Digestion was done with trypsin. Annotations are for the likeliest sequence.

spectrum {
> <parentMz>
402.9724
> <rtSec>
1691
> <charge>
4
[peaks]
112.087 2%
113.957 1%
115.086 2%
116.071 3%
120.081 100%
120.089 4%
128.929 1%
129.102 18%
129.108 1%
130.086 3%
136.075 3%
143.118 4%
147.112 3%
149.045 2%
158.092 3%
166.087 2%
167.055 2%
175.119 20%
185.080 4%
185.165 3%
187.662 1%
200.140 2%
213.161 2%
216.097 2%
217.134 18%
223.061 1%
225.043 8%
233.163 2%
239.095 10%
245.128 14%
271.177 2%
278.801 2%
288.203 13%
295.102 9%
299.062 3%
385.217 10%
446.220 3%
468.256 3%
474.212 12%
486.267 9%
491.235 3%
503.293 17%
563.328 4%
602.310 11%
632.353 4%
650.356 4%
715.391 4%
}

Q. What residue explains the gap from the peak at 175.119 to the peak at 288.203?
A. A gap of 113.084 fits leucine or isoleucine (L/I), residue mass 113.084.

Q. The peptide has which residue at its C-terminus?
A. R = arginine.

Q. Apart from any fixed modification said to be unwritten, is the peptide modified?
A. No modification to report.

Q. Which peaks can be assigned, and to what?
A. {"y1 +R": 175.12, "y2 +I": 288.20, "y4 +TN": 503.29, "y5 +F": 650.36, "b4": 474.21, "b5 +K": 602.31, "y1-17": 158.09, "y2-17": 271.18, "y3-17": 385.22, "y4-17": 486.27, "y5-18": 632.35, "a4": 446.22, "internal-TN": 216.10, "internal-PF-28": 217.13, "internal-PF": 245.13, "immonium R-17": 112.09, "immonium F": 120.08}

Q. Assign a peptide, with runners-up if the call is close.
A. MRGEKPFIFTNIR
Confidence in the match: 0.99